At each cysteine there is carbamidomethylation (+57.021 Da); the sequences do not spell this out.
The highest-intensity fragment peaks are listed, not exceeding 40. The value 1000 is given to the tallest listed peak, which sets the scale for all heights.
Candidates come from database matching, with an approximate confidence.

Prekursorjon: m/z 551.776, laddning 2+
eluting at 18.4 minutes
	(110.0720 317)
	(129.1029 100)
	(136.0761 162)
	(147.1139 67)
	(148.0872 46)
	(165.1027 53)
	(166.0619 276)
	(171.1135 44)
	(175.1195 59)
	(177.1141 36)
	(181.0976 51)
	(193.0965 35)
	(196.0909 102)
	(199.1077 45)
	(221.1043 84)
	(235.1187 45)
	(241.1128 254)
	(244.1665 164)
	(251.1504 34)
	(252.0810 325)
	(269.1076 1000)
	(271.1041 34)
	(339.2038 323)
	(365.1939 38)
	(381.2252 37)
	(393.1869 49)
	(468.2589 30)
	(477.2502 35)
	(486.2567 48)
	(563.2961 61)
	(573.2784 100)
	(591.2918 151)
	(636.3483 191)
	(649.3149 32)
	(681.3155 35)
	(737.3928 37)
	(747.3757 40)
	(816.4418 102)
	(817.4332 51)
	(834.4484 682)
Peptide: MHPTPASHPK
Estimated confidence: near certain
PTMs: none; Chemical formula: C48H75N15O13S; Monoisotopic mass: 1101.5389 Da; Protein: Synergin gamma (SYNRG, Q9UMZ2); Organism: Homo sapiens; Stretches of unproven order: P5-A6
Fragment annotation:
- y(1) +K, 147.11
- y(2) +P, 244.17
- y(3) +H, 381.23
- y(4) +S, 468.26
- y(6) +PA, 636.35
- y(7) +T, 737.39
- y(8) +P, 834.45
- y(9)^2+ +H, 486.26
- b(2) +MH, 269.11
- y(1)-H2O, 129.10
- y(8)-H2O, 816.44
- y(9)-H2O^2+, 477.25
- a(2), 241.11
- internal PT-CO, 171.11
- internal PT-H2O, 181.10
- internal PT, 199.11
- internal HP, 235.12
- internal PASH, 393.19
- internal PTPASH, 591.29
- imm. H, 110.07

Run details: The origin of the sample is Homo sapiens. Experimental condition: material: cells; extract: HLA class I bound peptides (immunoprecipitation); fraction: SCX fraction 3. Fragmentation used: HCD.